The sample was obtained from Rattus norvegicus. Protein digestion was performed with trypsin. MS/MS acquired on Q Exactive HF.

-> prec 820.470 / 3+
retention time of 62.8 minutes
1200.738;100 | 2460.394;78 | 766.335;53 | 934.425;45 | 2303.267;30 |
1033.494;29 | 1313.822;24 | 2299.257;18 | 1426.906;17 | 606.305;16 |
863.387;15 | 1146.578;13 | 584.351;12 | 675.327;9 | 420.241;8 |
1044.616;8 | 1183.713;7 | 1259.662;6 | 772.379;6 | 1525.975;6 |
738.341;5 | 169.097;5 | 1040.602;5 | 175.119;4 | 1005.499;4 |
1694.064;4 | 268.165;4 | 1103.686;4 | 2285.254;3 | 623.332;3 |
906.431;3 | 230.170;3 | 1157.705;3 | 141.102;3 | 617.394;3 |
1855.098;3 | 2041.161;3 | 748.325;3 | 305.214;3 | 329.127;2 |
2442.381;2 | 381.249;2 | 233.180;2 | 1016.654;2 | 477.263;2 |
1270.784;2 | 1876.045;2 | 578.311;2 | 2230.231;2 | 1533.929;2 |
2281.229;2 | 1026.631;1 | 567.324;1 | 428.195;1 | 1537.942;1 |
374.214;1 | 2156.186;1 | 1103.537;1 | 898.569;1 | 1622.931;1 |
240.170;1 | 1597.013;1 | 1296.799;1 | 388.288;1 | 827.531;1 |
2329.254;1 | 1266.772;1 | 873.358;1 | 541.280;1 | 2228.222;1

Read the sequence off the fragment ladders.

Neutral precursor mass: 2458.388 Da, from m/z 820.470 at charge 3+.

y series from the C-terminal end, starting value H2O + H+ (19.018):
y1 175.119: +156.101 = R
y3 374.214: +199.095 = a mass that would fit A + Q
y5 584.351: +210.137 = a mass that would fit L/I + P
y6 1016.654: +432.303 = K(+304.21)
y7 1103.686: +87.032 = S
y8 1200.738: +97.052 = P
y9 1313.822: +113.084 = L/I
y10 1426.906: +113.084 = L/I
y11 1525.975: +99.069 = V
y12 1597.013: +71.038 = A
y13 1694.064: +97.051 = P
Intact peptide (MH+) less the final y ion: 765.33 = a gap, left open

b ions, from the N-terminus, starting at a proton (1.007):
b1 420.241: +419.234 = D with the terminal +304.21
b2 477.263: +57.022 = G
b3 606.305: +129.042 = E
b4 766.335: +160.030 = C(+57.02)
b5 863.387: +97.052 = P
b6 934.425: +71.038 = A
b7 1033.494: +99.069 = V
b8 1146.578: +113.084 = L/I
b9 1259.662: +113.084 = L/I
b ion 1876.045: +616.383 = a gap, left open

Combined: (tmtpro)-DGEC(cam)PAVLLPSK(tmtpro)[gap 210.137][gap 199.095]R. These steps give only the mass of each gap. Any L could be I.

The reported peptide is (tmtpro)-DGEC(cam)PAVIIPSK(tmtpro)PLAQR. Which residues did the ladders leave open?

210.137 = PL (calculated 210.137)
199.095 = AQ (calculated 199.096)
Total: 2458.386 Da calculated, 2458.388 Da from the precursor.

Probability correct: 0.99
Ion assignments: 141.102 -> int(PA-CO) | 169.097 -> int(PA) | 175.119 -> y(1) | 268.165 -> int(PAV) | 305.214 -> cleaved tag | 329.127 -> int(C(cam)PA) | 374.214 -> y(3) | 381.249 -> int(PAVI) | 420.241 -> b(1) | 428.195 -> int(C(cam)PAV) | 477.263 -> b(2) | 567.324 -> y(5)-NH3 | 578.311 -> a(3) | 584.351 -> y(5) | 606.305 -> b(3) | 617.394 -> int(PSK(tmtpro)) | 738.341 -> a(4) | 748.325 -> b(4)-H2O | 766.335 -> b(4) | 827.531 -> int(PSK(tmtpro)PL) | 863.387 -> b(5) | 898.569 -> int(PSK(tmtpro)PLA) | 906.431 -> a(6) | 934.425 -> b(6) | 1005.499 -> a(7) | 1016.654 -> y(6) | 1033.494 -> b(7) | 1103.686 -> y(7) | 1146.578 -> b(8) | 1183.713 -> y(8)-NH3 | 1200.738 -> y(8) | 1259.662 -> b(9) | 1296.799 -> y(9)-NH3 | 1313.822 -> y(9) | 1426.906 -> y(10) | 1525.975 -> y(11) | 1597.013 -> y(12) | 1694.064 -> y(13) | 1876.045 -> b(12)